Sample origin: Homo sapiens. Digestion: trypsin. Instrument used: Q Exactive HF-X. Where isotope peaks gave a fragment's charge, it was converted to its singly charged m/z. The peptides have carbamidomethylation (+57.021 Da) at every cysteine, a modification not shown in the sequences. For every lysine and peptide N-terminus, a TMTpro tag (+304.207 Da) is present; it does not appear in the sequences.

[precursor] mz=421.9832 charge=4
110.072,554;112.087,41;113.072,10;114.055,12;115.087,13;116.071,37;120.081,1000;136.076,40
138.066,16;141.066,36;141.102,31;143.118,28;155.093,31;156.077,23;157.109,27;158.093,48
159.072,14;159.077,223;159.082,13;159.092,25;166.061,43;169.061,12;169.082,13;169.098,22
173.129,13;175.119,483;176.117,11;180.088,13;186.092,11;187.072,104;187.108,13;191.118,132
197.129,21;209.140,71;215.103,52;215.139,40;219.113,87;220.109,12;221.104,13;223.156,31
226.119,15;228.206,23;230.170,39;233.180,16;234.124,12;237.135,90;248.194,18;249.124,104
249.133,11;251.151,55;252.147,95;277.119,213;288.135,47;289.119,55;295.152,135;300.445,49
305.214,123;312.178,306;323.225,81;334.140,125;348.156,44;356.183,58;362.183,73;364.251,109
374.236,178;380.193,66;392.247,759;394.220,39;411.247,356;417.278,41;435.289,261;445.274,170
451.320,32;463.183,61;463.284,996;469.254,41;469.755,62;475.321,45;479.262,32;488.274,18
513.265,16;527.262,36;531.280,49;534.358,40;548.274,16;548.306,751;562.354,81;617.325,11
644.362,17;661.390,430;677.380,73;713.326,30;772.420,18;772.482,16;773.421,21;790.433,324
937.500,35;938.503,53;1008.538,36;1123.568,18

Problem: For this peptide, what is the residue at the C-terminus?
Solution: Arginine, written R.

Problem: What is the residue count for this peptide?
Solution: 12 amino acid residues.

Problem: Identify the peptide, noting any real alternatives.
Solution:
- SAVDAFEIHVHR [high, 99%]

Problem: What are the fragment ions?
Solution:
F immonium 120.081
b2 463.284
b1 392.247
y4 548.306
H immonium 110.072
y1 175.119
y5 661.390
y3 411.247
y6 790.433
y2 312.178
a2 435.289
DA-CO internal 159.077
FE internal 277.119
b2-H2O 445.274
y2-NH3 295.152
AF-CO internal 191.118
DAF internal 334.140
intact tag 305.214
a1 364.251
FE-CO internal 249.124
DA internal 187.072
HV internal 237.135
AF internal 219.113
b3 562.354
EIH-H2O internal 362.183
b4 677.380
HV-CO internal 209.140
EIH internal 380.193
DAFE internal 463.183
IH internal 251.151
VD internal 215.103
y4-NH3 531.280
y1-NH3 158.093
AFE internal 348.156
y7++ 469.254
R-NH3 immonium 112.087
a3 534.358
y3-NH3 394.220
FEIH internal 527.262
y8 1008.538
y7 937.500
EIHV internal 479.262
IH-CO internal 223.156
y1-H2O 157.109
y6-H2O 772.420
y9 1123.568
y5-NH3 644.362
VD-CO internal 187.108

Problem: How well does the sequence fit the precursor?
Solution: Compared with the calculated m/z (421.9827), the error amounts to +1.2 ppm.